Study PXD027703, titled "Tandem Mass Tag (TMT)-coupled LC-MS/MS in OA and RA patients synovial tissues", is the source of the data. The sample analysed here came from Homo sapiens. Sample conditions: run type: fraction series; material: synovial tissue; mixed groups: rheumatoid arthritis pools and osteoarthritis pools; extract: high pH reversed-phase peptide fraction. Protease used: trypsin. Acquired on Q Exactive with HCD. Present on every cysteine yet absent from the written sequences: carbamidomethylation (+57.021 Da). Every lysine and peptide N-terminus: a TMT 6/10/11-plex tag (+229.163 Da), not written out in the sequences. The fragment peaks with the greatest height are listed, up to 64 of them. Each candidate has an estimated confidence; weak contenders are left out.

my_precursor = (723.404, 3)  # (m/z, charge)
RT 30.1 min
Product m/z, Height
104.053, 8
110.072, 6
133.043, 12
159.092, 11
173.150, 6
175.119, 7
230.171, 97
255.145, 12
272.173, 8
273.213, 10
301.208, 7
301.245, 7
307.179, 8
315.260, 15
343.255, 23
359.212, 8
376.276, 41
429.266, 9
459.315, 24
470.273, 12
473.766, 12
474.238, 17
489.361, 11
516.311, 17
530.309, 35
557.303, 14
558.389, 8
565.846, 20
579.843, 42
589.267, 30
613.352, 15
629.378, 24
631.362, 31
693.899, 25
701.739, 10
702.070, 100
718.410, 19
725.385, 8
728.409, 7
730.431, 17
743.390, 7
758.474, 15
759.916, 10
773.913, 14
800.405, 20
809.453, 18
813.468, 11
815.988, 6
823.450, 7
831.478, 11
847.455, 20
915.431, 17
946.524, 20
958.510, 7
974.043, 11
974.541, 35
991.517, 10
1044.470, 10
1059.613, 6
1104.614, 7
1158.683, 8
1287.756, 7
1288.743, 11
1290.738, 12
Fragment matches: y1 +K = 376.28, b1 +E = 359.21, b2 +D = 474.24, b3 +D = 589.27, b4 +K = 946.52, b4++ = 473.77, b5 +L = 1059.61, b5++ = 530.31, b6 +V = 1158.68, b6++ = 579.84, b7++ +V = 629.38, b8++ +E = 693.90, b9++ +C = 773.91, b10++ +V = 823.45, y2-CH4SO = 459.32, y4-CH4SO = 718.41, y5-CH4SO = 847.46, precursor-CH4SO+++ = 702.07, immonium M = 104.05, immonium C(cam) = 133.04, whole tag = 230.17
Peptide candidates: {"EDDKLVVECVM[+15.9949]K": 0.99}
PTMs: oxidation on M11
Chemical formula: C85[13C]12H165N18[15N]3O29S2
Theoretical neutral mass: 2167.1837 Da
Share of listed intensity explained: 52%
Cleavages seen: 11 of 11
Protein: Fatty acid-binding protein, adipocyte (FABP4, P15090)
Taxon: Homo sapiens
Measured neutral mass: 2167.190 Da
Residues the ladder does not order: none